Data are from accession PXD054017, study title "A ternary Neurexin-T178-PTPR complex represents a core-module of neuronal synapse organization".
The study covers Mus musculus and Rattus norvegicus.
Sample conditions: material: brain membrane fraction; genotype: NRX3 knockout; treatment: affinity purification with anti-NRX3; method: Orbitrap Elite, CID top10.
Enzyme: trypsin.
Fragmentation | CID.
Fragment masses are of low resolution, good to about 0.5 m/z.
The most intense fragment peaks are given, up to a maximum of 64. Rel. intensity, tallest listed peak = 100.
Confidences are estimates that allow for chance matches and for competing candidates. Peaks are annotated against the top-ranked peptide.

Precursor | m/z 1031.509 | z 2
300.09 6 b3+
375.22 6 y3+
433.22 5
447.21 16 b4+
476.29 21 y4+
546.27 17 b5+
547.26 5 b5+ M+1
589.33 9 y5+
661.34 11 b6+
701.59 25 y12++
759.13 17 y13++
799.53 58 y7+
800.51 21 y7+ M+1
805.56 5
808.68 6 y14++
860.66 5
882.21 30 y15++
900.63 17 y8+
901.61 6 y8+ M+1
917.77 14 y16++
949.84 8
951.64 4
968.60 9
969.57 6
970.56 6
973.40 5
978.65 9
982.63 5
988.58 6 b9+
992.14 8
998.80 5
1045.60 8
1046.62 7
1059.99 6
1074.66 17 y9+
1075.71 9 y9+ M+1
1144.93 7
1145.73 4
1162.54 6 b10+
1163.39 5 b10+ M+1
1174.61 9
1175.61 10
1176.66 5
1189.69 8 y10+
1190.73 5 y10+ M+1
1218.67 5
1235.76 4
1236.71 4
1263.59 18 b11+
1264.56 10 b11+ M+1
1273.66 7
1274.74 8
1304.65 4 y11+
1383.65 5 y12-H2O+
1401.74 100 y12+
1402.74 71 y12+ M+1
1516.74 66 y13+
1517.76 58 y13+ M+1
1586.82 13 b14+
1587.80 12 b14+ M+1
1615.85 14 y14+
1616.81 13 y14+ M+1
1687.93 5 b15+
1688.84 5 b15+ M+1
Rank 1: DLAFVDPDDC(pam)TPLLTVTR - 90%
PTMs: propionamide on C10
Monoisotopic mass: 2061.0089 Da
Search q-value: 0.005
Measured neutral mass: 2061.003 Da
Stretches of unproven order: D1-L2, P12-L13, V16-R18